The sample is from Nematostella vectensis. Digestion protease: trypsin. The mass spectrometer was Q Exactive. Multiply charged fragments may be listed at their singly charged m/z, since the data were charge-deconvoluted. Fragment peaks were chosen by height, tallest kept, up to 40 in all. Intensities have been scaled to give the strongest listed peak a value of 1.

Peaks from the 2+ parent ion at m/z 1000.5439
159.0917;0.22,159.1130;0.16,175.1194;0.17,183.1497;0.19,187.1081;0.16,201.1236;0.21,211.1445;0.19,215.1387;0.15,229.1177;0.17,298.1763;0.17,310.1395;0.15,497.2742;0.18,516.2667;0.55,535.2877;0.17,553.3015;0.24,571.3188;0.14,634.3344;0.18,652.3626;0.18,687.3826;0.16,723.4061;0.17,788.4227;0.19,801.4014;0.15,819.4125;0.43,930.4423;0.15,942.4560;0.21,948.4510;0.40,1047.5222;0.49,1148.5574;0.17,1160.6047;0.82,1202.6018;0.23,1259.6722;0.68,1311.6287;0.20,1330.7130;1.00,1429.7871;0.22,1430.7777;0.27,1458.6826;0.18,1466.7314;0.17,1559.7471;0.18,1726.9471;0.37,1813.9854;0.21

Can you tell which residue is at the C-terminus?
L/I, leucine or isoleucine.

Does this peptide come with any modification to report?
Negative.

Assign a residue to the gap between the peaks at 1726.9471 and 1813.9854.
The step is 87.0383; serine (S) has residue mass 87.0320 and matches it.

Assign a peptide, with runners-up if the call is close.
  SVSPSLVAVLVEGGAHHLDL (99%)

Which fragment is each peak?
mz,ion
159.1130,a2+
187.1081,b2+
201.1236,internal SL
229.1177,y2-H2O+
298.1763,internal PSL
497.2742,y4+
553.3015,b6-H2O+
571.3188,b6+
634.3344,y5+
652.3626,b7-H2O+
723.4061,b8-H2O+
801.4014,y8-H2O+
819.4125,y8+
930.4423,y9-H2O+
948.4510,y9+
1047.5222,y10+
1160.6047,y11+
1259.6722,y12+
1330.7130,y13+
1429.7871,y14+
1726.9471,y17+
1813.9854,y18+